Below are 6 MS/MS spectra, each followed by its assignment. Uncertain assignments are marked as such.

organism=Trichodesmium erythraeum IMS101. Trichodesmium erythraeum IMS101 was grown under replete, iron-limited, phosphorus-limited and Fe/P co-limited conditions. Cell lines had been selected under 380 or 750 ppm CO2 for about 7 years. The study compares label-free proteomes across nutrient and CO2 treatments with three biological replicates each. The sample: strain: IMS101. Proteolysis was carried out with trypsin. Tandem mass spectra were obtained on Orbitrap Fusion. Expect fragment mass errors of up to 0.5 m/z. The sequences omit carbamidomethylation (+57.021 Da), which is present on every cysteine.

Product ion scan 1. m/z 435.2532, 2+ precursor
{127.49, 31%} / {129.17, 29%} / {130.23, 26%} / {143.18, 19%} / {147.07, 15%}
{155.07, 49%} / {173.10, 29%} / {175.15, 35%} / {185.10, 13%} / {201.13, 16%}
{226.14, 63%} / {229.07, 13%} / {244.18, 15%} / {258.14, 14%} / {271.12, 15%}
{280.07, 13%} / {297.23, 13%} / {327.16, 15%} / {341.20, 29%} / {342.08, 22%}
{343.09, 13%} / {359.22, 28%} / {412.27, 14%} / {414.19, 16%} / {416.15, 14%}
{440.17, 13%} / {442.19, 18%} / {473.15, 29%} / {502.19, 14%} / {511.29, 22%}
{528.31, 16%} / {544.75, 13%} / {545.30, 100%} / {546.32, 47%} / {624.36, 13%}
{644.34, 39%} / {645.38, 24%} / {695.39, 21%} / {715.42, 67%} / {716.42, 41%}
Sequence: GPAVWALR - confident, 99%
Calculated mass: 868.4919 Da
Taxon: Trichodesmium erythraeum
Measured neutral mass: 868.492 Da
Identified fragments:
545.30 → y4
715.42 → y6
226.14 → b3
155.07 → b2
546.32 → y4 13C
716.42 → y6 13C
644.34 → y5
175.15 → y1
341.20 → y3-H2O
359.22 → y3
511.29 → b5
695.39 → b7
528.31 → y4-NH3
271.12 → y2-NH3
297.23 → a4

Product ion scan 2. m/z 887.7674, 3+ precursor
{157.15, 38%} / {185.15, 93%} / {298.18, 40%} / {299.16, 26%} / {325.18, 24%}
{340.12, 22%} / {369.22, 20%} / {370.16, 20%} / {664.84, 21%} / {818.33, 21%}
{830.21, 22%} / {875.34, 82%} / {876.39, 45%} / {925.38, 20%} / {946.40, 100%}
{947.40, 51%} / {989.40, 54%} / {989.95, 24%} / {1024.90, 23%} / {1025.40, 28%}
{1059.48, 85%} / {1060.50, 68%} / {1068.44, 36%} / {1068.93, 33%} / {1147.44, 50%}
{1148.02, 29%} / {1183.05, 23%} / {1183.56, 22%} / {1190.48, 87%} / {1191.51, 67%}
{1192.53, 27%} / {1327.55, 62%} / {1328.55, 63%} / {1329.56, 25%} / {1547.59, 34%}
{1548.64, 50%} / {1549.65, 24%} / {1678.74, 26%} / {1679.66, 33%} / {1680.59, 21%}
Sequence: IALAGTSAGAAVMGYHMIAGGGSGSSPNR - confident, 99%
Calculated mass: 2660.2799 Da
Taxon: Trichodesmium erythraeum
Measured neutral mass: 2660.280 Da
Identified fragments:
946.40 → y11
185.15 → b2
1190.48 → y13
1059.48 → y12
875.34 → y10
1060.50 → y12 13C
1191.51 → y13 13C
1328.55 → y14 13C
1327.55 → y14
989.40 → y21²⁺
947.40 → y11 13C
1147.44 → y25²⁺
876.39 → y10 13C
298.18 → b3
157.15 → a2
1068.44 → y23²⁺
1547.59 → y16
1679.66 → y17 13C
1678.74 → y17
1024.90 → y22²⁺
818.33 → y9
369.22 → b4
925.38 → y19²⁺

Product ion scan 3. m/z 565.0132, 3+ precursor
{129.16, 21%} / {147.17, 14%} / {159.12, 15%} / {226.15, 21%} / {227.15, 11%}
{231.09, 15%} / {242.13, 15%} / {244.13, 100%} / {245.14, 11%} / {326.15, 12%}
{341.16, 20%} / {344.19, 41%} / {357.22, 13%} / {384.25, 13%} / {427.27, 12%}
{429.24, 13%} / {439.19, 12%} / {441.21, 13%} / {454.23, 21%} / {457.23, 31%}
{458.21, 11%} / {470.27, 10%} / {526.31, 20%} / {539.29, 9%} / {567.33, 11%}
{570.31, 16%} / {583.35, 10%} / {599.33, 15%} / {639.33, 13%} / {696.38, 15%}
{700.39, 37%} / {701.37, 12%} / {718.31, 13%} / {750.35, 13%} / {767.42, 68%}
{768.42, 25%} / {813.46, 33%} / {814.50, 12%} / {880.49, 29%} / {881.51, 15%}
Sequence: IQGKPTAAILTELIPK - confident, 99%
Calculated mass: 1692.0186 Da
Taxon: Trichodesmium erythraeum
Measured neutral mass: 1692.018 Da
Identified fragments:
244.13 → y2
767.42 → b8
700.39 → y6
813.46 → y7
880.49 → b9
768.42 → b8 13C
226.15 → y2-H2O
242.13 → b2
599.33 → y5
696.38 → b7
881.51 → b9 13C
147.17 → y1
441.21 → b9²⁺
384.25 → b8²⁺
357.22 → y3
427.27 → b4
701.37 → y6 13C
814.50 → y7 13C
470.27 → y4

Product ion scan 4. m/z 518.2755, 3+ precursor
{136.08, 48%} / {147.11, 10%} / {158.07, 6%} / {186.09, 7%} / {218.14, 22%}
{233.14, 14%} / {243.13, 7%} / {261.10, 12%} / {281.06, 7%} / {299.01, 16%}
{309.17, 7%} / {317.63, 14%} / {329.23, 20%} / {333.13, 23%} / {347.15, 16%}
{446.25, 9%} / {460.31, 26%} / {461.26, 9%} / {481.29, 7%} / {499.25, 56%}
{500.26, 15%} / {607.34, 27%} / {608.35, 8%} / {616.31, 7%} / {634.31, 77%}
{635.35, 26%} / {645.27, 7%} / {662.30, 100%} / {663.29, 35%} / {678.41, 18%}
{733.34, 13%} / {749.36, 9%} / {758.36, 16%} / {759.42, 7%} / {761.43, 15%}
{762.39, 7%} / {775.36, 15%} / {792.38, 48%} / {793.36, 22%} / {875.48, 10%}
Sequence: ERVNYVNAFIEAK - confident, 99%
Calculated mass: 1551.8045 Da
Taxon: Trichodesmium erythraeum
Measured neutral mass: 1551.805 Da
Identified fragments:
662.30 → b5
634.31 → y11²⁺
499.25 → b4
136.08 → immonium Y
792.38 → y7
663.29 → b5 13C
607.34 → y5
460.31 → y4
793.36 → y7 13C
218.14 → y2
329.23 → y3-H2O
678.41 → y6
347.15 → y3
500.26 → b4 13C
775.36 → y7-NH3
761.43 → b6
147.11 → y1
875.48 → b7
446.25 → y8²⁺
461.26 → y4 13C
608.35 → y5 13C
762.39 → b6 13C
645.27 → b5-NH3
481.29 → b4-H2O

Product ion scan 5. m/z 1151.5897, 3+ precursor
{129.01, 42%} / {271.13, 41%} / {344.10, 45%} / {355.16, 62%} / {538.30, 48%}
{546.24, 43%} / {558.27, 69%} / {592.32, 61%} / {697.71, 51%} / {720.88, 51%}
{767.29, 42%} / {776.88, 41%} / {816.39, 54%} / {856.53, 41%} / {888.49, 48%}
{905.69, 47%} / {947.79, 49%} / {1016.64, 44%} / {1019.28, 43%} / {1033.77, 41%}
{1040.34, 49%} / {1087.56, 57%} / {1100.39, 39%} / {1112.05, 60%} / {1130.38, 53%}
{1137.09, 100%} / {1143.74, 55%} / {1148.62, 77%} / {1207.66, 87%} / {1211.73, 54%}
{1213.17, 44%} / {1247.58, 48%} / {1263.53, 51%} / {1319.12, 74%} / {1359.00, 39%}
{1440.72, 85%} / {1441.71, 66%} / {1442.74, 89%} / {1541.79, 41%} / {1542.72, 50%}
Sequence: QILAETNIKPCCALGELTPEQAQALAEAGVTR - possible, 60%
Measured neutral mass: 3451.747 Da
Identified fragments:
1440.72 → y14
1319.12 → b24²⁺
1441.71 → y14 13C
355.16 → b3
816.39 → y8
720.88 → y14²⁺
1541.79 → y15
1033.77 → y29³⁺

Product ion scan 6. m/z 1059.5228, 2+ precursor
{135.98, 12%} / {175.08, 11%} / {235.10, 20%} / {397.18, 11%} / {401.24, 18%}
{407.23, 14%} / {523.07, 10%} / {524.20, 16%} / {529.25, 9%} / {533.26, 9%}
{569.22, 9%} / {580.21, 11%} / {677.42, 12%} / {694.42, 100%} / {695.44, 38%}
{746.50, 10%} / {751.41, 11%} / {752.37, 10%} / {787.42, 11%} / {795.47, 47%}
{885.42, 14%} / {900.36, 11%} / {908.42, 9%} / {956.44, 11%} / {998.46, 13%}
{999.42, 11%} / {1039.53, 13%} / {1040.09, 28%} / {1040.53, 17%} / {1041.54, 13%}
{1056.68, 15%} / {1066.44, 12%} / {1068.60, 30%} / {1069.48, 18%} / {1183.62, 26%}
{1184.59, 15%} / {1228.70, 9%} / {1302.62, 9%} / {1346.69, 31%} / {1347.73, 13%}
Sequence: SFIGM(+15.99)GYYDCITPPVILR - confident, 99%
Calculated mass: 2117.0326 Da
Taxon: Trichodesmium erythraeum
Measured neutral mass: 2117.031 Da
Identified fragments:
694.42 → y6
795.47 → y7
695.44 → y6 13C
1346.69 → y11
1068.60 → y9
1183.62 → y10
235.10 → b2
401.24 → y3
1069.48 → y9 13C
524.20 → a5
1184.59 → y10 13C
1347.73 → y11 13C
677.42 → y6-NH3
135.98 → immonium Y
175.08 → y1
746.50 → y12-H2O²⁺
908.42 → y8